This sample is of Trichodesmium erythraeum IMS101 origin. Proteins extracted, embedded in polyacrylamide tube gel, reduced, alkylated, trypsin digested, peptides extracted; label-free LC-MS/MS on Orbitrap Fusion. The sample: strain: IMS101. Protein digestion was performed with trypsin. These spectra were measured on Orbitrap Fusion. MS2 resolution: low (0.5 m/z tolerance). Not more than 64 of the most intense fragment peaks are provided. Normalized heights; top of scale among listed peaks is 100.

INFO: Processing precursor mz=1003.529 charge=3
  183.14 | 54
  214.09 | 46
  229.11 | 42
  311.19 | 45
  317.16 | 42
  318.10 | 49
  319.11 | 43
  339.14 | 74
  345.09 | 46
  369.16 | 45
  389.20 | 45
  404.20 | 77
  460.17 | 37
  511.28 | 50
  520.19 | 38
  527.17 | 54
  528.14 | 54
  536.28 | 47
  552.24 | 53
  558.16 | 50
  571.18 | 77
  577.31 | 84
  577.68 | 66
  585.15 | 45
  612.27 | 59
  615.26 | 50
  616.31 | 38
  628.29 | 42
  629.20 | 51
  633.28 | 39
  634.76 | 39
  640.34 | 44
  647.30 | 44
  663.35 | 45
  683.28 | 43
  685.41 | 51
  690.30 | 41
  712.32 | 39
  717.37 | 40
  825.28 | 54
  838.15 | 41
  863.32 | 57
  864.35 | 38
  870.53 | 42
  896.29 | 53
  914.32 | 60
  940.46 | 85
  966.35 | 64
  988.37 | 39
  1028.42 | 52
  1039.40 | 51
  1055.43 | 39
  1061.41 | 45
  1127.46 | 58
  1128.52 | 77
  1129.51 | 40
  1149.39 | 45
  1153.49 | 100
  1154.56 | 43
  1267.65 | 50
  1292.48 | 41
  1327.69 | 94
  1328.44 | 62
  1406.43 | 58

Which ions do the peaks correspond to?
214.09 is b2+, 317.16 is y3+, 404.20 is y4+, 552.24 is b5+, 663.35 is y6+, 712.32 is b6+, 825.28 is b7+, 863.32 is y8+, 864.35 is y8+ M+1, 896.29 is b8+, 1127.46 is y10+, 1149.39 is y23++, 1153.49 is b11+, 1154.56 is b11+ M+1, 1327.69 is y12+

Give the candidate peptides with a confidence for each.
VNPLQC(cam)LASAVISGSLATVTYSLMQSVAK (99%)

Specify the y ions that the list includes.
y3, y4, y6, y8, y10, y12 and y23.

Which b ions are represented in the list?
b2, b5, b6, b7, b8 and b11.

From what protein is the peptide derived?
DUF3082 domain-containing protein (Tery_2344, Q112L0), residues 16 to 44.

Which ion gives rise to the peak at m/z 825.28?
At m/z 825.28 the ion is b7+, which denotes the first 7 residues (VNPLQCL), charge 1+.